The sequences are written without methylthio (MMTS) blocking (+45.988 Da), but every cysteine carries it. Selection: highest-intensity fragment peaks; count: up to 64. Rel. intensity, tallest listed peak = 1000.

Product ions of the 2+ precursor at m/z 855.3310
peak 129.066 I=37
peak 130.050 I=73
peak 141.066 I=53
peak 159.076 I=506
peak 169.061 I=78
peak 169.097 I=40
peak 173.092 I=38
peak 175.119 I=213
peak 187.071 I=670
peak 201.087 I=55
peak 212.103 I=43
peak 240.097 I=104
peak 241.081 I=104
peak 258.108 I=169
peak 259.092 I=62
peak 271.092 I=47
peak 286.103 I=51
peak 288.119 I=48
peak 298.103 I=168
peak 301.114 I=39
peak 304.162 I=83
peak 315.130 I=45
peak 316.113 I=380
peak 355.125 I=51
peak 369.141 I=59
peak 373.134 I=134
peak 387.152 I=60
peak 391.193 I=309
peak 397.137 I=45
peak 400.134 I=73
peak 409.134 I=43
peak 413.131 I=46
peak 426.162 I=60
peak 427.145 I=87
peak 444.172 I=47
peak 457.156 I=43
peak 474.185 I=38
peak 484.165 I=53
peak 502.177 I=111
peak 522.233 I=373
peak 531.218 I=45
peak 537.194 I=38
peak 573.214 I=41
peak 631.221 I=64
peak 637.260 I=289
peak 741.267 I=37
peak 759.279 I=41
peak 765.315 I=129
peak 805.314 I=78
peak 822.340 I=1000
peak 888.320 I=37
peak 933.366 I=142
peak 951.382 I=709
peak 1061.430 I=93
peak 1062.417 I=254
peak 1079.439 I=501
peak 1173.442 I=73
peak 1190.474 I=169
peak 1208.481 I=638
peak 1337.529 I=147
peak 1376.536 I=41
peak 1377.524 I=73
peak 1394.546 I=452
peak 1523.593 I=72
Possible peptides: {"DAEGEEQEGQDMSER": "99%"}
Modified residues: none | Molecular formula: C64H100N20O33S | Monoisotopic mass: 1708.6482 Da | Precursor error: -0.5 ppm | Share of listed intensity explained: 91% | Bonds covered: 13 of 14 | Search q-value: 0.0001 | Precursor neutral mass: 1708.647 Da | Order taken from the database: D1-A2
Assignments: a(2) 159.08; b(2)-H2O 169.06; int. AE-CO 173.09; y(1) 175.12; b(2) 187.07; int. AE 201.09; int. EQ-H2O 240.10; int. EE-H2O 241.08; int. EQ 258.11; int. EE 259.09; a(3) 288.12; b(3)-H2O 298.10; int. GQD 301.11; y(2) 304.16; int. QEG 315.13; b(3) 316.11; b(4)-H2O 355.13; int. EEQ-H2O 369.14; b(4) 373.13; int. EEQ 387.15; y(3) 391.19; int. GEEQ 444.17; a(5) 474.19; b(5)-H2O 484.17; b(5) 502.18; y(4) 522.23; y(9)-H2O++ 531.22; b(6) 631.22; y(5) 637.26; b(7)-H2O 741.27; b(7) 759.28; y(6) 765.32; y(7)-NH3 805.31; y(7) 822.34; b(8) 888.32; y(8)-H2O 933.37; y(8) 951.38; y(9)-H2O 1061.43; y(9)-NH3 1062.42; y(9) 1079.44; y(10)-H2O 1190.47; y(10) 1208.48; y(11) 1337.53; y(12)-H2O 1376.54; y(12)-NH3 1377.52; y(12) 1394.55; y(13) 1523.59

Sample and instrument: Organism of origin: Marchantia polymorpha. Protein digestion was performed with trypsin. Peptides were fragmented with HCD and the spectra were recorded on Orbitrap Exploris 480.